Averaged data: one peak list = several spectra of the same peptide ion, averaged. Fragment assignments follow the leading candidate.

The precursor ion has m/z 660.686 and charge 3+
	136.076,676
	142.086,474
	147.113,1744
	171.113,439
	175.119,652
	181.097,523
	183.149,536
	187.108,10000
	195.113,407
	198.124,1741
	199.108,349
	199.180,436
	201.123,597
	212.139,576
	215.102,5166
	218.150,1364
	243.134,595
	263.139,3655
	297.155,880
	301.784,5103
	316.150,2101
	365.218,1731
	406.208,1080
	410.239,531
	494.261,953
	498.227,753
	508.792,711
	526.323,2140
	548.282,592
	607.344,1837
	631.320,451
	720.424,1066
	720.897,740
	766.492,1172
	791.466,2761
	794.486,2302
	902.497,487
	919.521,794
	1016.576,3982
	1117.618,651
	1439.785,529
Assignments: 187.108 -> a(2), 215.102 -> b(2), 1016.576 -> y(9), 791.466 -> y(7), 316.150 -> b(3), 607.344 -> y(5), 147.113 -> y(1), 365.218 -> y(3), 218.150 -> y(2), 720.424 -> y(6), 494.261 -> y(4), 297.155 -> int(PQA), 919.521 -> y(8), 508.792 -> y(9)^2, 1117.618 -> y(10), 201.123 -> y(2)-NH3, 243.134 -> int(LE), 548.282 -> int(PQPPQ), 410.239 -> int(PQAL), 1439.785 -> y(13), 181.097 -> int(TP-H2O), 902.497 -> y(8)-NH3, 171.113 -> int(TP-CO), 195.113 -> int(PP), 199.108 -> int(TP)
Putative peptide: DVTPQPPQTPQALLEFAK, 99%
PTMs: none
Theoretical neutral mass: 1979.0364 Da
Bond coverage: 13 of 17
Protein: Protein YnjB (ynjB, P76223)
Residues: 160-177
Protein's organism: Escherichia coli

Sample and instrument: This one is from Escherichia coli. Fragmentation: HCD.